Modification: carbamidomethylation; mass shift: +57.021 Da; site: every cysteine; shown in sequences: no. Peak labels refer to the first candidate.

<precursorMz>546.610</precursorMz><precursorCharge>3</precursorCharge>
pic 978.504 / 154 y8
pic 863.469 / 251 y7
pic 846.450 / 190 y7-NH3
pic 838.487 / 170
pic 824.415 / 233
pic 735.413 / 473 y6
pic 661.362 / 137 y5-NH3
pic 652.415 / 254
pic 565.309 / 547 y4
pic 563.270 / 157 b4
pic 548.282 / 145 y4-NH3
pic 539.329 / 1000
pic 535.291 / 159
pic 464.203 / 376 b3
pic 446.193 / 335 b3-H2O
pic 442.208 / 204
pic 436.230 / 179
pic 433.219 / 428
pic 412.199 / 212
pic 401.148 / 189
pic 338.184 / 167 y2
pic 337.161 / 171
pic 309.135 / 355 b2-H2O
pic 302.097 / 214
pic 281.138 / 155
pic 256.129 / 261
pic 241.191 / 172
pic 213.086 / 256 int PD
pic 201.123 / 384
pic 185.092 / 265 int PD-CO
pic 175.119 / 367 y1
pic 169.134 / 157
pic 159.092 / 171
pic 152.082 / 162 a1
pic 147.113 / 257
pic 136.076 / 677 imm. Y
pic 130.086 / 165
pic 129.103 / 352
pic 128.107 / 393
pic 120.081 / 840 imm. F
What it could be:
1. (+42.01)-HFHVPDQGINIYR | 85%
Intensity explained: 50%
From protein: Actin-binding LIM protein 1 (Ablim1, Q8K4G5)
Protein positions: 595-607
Species: Mus musculus
Precursor neutral mass: 1636.808 Da
Order taken from the database: H1-H3, G8-I9, N10-I11

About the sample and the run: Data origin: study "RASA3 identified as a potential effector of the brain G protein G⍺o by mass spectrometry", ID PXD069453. Sample organism: Mus musculus. Sample conditions: material: whole brain lysate immunoprecipitate; treatment: control IgG IP; extract: gel plug in-gel tryptic digest. The protease here was trypsin. Instrument: Q Exactive Plus (fragmentation by HCD).